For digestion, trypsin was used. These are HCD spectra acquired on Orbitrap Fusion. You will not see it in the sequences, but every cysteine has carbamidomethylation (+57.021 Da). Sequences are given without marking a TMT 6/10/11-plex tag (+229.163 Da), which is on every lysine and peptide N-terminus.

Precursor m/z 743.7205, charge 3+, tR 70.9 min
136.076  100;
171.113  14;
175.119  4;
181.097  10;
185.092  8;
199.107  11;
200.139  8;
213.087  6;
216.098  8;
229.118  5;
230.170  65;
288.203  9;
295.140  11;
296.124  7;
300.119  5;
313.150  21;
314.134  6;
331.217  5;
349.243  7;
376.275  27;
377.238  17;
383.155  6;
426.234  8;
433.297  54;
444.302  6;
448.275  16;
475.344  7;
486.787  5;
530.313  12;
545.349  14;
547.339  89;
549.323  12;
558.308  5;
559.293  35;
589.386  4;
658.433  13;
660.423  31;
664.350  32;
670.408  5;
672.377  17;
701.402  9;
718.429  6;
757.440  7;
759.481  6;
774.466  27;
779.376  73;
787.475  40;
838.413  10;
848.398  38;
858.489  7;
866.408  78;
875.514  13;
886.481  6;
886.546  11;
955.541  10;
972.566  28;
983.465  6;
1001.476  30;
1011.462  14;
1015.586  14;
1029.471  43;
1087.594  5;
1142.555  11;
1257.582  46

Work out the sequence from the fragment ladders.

The precursor m/z of 743.7205 at charge 3+ translates to a neutral mass of 2228.140 Da.

Stepping through the y ions from the C-terminus, beginning from water plus a proton (19.018):
y1 376.275: +357.257 = K(+229.16)
y2 433.297: +57.022 = G
y3 547.339: +114.042 = N
y4 660.423: +113.084 = L/I
y5 774.466: +114.043 = N
y6 875.514: +101.048 = T
y7 972.566: +97.052 = P
y8 1087.594: +115.028 = D
The gap from the last y ion to the whole peptide (MH+) is 1141.55, which corresponds to an open gap

b series (read from the N-terminus; start 1.007, a proton):
b1 377.238: +376.231 = F with the terminal +229.16
b2 448.275: +71.037 = A
b3 549.323: +101.048 = T
b4 664.350: +115.027 = D
b5 779.376: +115.026 = D
b6 866.408: +87.032 = S
b7 1029.471: +163.063 = Y
b8 1142.555: +113.084 = L/I
b9 1257.582: +115.027 = D

The peptide comes out as FATDDSYLDPTNLNGK, calculated mass 2228.137 Da. The ladders do not distinguish L from I.

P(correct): 99%
Fragment matches:
| m/z | ion |
|---|---|
| 376.275 | y1 +K |
| 433.297 | y2 +G |
| 547.339 | y3 +N |
| 660.423 | y4 +L |
| 774.466 | y5 +N |
| 875.514 | y6 +T |
| 972.566 | y7 +P |
| 486.787 | y7^2 |
| 1087.594 | y8 +D |
| 377.238 | b1 +F |
| 448.275 | b2 +A |
| 549.323 | b3 +T |
| 664.350 | b4 +D |
| 779.376 | b5 +D |
| 866.408 | b6 +S |
| 1029.471 | b7 +Y |
| 1142.555 | b8 +L |
| 1257.582 | b9 +D |
| 530.313 | y3-NH3 |
| 757.440 | y5-NH3 |
| 858.489 | y6-NH3 |
| 955.541 | y7-NH3 |
| 848.398 | b6-H2O |
| 1011.462 | b7-H2O |
| 349.243 | a1 |
| 838.413 | a6 |
| 1001.476 | a7 |
| 171.113 | internal PT-CO |
| 181.097 | internal PT-H2O |
| 185.092 | internal DP-CO |
| 199.107 | internal PT |
| 213.087 | internal DP |
| 216.098 | internal TN |
| 229.118 | internal LD |
| 295.140 | internal PTN-H2O |
| 296.124 | internal DPT-H2O |
| 313.150 | internal PTN |
| 314.134 | internal DPT |
| 426.234 | internal PTNL |
| 136.076 | immonium Y |
| 230.170 | whole tag |